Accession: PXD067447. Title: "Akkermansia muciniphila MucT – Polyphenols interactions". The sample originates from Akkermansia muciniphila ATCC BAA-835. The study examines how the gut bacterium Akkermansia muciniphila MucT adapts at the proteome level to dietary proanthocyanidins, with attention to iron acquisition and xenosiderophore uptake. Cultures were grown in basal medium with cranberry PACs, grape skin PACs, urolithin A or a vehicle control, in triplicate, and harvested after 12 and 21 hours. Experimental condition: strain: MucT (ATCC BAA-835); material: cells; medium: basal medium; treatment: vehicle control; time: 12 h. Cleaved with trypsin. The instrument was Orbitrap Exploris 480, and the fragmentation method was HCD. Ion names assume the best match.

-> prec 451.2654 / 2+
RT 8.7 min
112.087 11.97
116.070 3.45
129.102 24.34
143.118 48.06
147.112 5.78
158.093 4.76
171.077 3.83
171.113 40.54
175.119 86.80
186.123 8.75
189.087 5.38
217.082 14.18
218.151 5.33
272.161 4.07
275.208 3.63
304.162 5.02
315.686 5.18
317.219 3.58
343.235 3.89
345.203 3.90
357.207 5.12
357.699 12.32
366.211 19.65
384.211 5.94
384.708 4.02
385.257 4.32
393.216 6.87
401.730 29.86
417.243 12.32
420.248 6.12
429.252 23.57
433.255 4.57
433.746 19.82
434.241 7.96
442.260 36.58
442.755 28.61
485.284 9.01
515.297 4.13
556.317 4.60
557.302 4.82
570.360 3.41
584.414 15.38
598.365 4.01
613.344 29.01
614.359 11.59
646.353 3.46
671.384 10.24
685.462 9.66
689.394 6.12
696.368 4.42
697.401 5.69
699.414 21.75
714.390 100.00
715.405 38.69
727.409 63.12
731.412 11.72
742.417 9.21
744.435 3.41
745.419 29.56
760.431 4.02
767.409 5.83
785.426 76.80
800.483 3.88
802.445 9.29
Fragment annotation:
175.12	y1 +R
304.16	y2 +E
417.24	y3 +I
315.69	y5(2+) +GR
731.41	y6 +T
366.21	y6(2+)
802.45	y7 +A
401.73	y7(2+)
171.11	b2 +VA
272.16	b3 +T
485.28	b5 +GR
598.37	b6 +I
727.41	b7 +E
158.09	y1-NH3
556.32	y4-NH3
613.34	y5-NH3
714.39	y6-NH3
357.21	y6-H2O(2+)
357.70	y6-NH3(2+)
785.43	y7-NH3
393.22	y7-NH3(2+)
143.12	a2
699.41	a7
442.26	p-H2O(2+)
442.76	p-NH3(2+)
112.09	immonium R-NH3
Matches: {"VATGRIER": "99%"}
Mods: none
Monoisotopic mass: 900.5141 Da
Share of listed intensity explained: 67%
Backbone bonds with an ion: 6 of 7
Protein: Elongation factor Tu (tuf, B2UQY9)
Location: 227-234
Organism: Akkermansia muciniphila
Cleavage: one end was not made by the enzyme
Order taken from the database: G4-R5